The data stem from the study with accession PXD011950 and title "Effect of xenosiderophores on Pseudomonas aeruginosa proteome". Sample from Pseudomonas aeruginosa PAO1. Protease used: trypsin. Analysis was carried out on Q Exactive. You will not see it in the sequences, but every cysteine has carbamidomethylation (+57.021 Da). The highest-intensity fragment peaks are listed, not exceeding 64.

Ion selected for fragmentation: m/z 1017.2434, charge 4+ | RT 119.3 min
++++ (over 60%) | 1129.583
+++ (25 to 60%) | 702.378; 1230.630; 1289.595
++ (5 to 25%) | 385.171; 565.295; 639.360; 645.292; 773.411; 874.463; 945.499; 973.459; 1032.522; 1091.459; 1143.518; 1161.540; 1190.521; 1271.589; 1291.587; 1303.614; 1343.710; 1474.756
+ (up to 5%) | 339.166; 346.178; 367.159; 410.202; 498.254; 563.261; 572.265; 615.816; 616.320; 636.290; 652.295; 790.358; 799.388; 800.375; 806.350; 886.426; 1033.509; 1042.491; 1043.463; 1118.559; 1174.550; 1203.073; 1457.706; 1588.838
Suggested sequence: FVVGHVCSSSTQPATDIYEDEGVLMITPSATAPEITSR
Certainty: 90%
Elemental formula: C175H277N45O62S2; Precursor error: +2.4 ppm; Bonds covered: 17 of 37; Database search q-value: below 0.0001; Precursor neutral mass: 4064.944 Da; Order not fixed by the main ion series: F1-V6, S10-T11, P13-A14, T15-G22, V23-L24, P33-R38
Assigned peaks: 1129.583 -> y11, 1289.595 -> b12, 702.378 -> y6, 1230.630 -> y12, 874.463 -> y8, 385.171 -> int PATD, 1343.710 -> y13, 565.295 -> y11++, 1271.589 -> b12-H2O, 1190.521 -> b22++, 1474.756 -> y14, 773.411 -> y7, 973.459 -> b9, 1032.522 -> y10, 639.360 -> b6, 645.292 -> b12++, 1143.518 -> b11-H2O, 1161.540 -> b11, 945.499 -> y9, 498.254 -> int PATDI, 616.320 -> y12++ iso1, 346.178 -> y3-NH3, 615.816 -> y12++, 799.388 -> b7, 1457.706 -> b14, 1042.491 -> b10-H2O, 636.290 -> b12-H2O++, 886.426 -> b8, 572.265 -> b11-H2O++